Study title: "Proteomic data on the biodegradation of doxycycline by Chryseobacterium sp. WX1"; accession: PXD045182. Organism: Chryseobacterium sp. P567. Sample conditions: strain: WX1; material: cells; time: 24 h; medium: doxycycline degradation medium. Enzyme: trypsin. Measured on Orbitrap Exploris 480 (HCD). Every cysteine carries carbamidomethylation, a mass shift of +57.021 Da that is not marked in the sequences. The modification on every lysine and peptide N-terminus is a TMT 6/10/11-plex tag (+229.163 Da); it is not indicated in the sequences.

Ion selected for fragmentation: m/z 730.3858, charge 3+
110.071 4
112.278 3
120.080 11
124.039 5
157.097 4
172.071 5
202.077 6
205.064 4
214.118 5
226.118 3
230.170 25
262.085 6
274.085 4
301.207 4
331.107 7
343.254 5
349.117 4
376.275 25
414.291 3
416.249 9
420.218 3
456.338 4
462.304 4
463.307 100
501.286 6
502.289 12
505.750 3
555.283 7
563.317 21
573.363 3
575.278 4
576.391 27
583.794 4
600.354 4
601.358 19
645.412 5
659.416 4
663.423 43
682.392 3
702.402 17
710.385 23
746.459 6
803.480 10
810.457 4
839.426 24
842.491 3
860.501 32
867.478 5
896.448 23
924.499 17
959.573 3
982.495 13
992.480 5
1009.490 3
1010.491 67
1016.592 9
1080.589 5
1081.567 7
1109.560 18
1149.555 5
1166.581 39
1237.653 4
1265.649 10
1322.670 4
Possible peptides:
1) WFFEGNVGVGGM(+15.99)SISK (confidence 0.99)
Monoisotopic mass: 2188.1393 Da | Error: -1.7 ppm | Backbone bonds with an ion: 15 of 15 | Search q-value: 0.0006 | Protein match: Porin family protein (EU348_06480, A0A411DKF3) | Position in protein: 111-126 | Neutral mass: 2188.136 Da
Interpreted peaks:
120.080: imm(F)
157.097: VG internal
172.071: GN internal
205.064: GM(+15.99) internal
214.118: NV internal
230.170: tag ion
262.085: GGM(+15.99) internal
349.117: GGM(+15.99)S internal
376.275: y1+
416.249: b1+
463.307: y2+
563.317: b2+
576.391: y3+
645.412: y4-H2O+
663.423: y4+
682.392: a3+
710.385: b3+
746.459: y5-CH4SO+
803.480: y6-CH4SO+
810.457: y5+
839.426: b4+
860.501: y7-CH4SO+
867.478: y6+
896.448: b5+
924.499: y7+
959.573: y8-CH4SO+
982.495: a6+
992.480: b6-H2O+
1010.491: b6+
1016.592: y9-CH4SO+
1080.589: y9+
1081.567: a7+
1109.560: b7+
1149.555: b8-NH3+
1166.581: b8+
1237.653: a9+
1265.649: b9+
1322.670: b10+